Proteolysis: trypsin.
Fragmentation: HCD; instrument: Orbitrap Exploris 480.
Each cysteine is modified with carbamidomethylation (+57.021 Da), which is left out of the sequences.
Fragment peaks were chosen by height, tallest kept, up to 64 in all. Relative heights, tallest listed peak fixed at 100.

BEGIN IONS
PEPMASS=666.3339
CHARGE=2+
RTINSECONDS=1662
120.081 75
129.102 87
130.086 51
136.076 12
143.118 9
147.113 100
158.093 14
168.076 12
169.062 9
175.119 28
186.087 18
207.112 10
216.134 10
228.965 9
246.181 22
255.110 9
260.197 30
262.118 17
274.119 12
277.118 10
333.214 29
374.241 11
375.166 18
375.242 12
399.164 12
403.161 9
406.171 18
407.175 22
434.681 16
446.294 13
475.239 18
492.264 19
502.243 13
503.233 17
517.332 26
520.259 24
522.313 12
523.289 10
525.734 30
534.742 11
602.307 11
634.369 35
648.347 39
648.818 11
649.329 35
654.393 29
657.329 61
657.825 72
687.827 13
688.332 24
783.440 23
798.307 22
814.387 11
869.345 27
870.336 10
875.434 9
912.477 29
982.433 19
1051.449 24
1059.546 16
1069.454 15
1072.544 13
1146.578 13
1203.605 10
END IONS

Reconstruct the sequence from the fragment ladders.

Precursor neutral mass is 1330.653 Da (m/z 666.3339, charge state 2+).

Reading from the C-terminal end, the y series starts at water plus a proton (19.018):
y1 147.113: +128.095 = K
y2 246.181: +99.068 = V
y3 333.214: +87.033 = S
y4 446.294: +113.080 = L/I
y5 517.332: +71.038 = A
y6 654.393: +137.061 = H
y7 783.440: +129.047 = E
y8 912.477: +129.037 = E
y9 1059.546: +147.069 = F
y10 1146.578: +87.032 = S
y11 1203.605: +57.027 = G
Difference between MH+ and the last y ion: 128.06 = Q

Answer: the peptide is QGSFEEHALSVK, with calculated mass 1330.652 Da. The steps do not tell L from I, so the letters chosen there are not shown by the ladders.

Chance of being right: 99%
Explained peaks:
y1 +K: 147.11
y2 +V: 246.18
y3 +S: 333.21
y4 +L: 446.29
y5 +A: 517.33
y6 +H: 654.39
y7 +E: 783.44
y8 +E: 912.48
y9 +F: 1059.55
y10 +S: 1146.58
y11 +G: 1203.61
y11^2+: 602.31
b2 +QG: 186.09
y1-H2O: 129.10
y1-NH3: 130.09
b2-H2O: 168.08
b2-NH3: 169.06
b3-H2O: 255.11
b4-NH3: 403.16
b7-NH3: 798.31
b7-H2O^2+: 399.16
b8-NH3: 869.35
b8-H2O^2+: 434.68
b9-NH3: 982.43
b10-NH3: 1069.45
b10-H2O^2+: 534.74
a2: 158.09
precursor-H2O^2+: 657.33
precursor-NH3^2+: 657.83
internal FE: 277.12
immonium F: 120.08